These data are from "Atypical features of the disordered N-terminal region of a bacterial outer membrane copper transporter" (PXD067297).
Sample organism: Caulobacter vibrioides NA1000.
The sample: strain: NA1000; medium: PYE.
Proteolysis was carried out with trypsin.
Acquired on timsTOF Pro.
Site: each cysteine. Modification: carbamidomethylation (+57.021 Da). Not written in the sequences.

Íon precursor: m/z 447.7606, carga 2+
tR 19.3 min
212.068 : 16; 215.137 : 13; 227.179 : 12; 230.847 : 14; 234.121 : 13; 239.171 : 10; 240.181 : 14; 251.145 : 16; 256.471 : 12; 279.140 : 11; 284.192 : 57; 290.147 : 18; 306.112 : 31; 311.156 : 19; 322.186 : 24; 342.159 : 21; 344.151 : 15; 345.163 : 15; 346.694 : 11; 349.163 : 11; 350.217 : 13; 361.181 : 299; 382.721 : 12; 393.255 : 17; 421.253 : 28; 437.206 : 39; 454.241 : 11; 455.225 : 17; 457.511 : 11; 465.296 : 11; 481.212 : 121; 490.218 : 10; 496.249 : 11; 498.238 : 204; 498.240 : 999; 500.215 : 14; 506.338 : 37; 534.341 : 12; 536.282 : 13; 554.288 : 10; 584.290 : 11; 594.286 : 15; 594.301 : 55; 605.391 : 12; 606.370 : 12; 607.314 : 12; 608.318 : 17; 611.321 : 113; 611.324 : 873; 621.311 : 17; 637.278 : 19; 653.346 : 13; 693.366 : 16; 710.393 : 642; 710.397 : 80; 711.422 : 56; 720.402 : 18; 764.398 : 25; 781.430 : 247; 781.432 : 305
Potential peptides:
1) LAVIHADR	99%
Mods: none | Elemental formula: C39H67N13O11 | Mass error: -1.8 ppm | Share of listed intensity explained: 74% | Species: Caulobacter vibrioides | Precursor neutral mass: 893.507 Da | Specificity: one end was not made by the enzyme | Order not fixed by the main ion series: none
Ions assigned: 284.192 b3+; 290.147 y2+; 322.186 IHA internal; 344.151 y3-NH3+; 346.694 y6-H2O++; 350.217 VIH internal; 361.181 y3+; 421.253 AVIH internal; 481.212 y4-NH3+; 498.240 y4+; 534.341 b5+; 594.301 y5-NH3+; 611.324 y5+; 693.366 y6-NH3+; 710.393 y6+; 720.402 b7+; 764.398 y7-NH3+; 781.432 y7+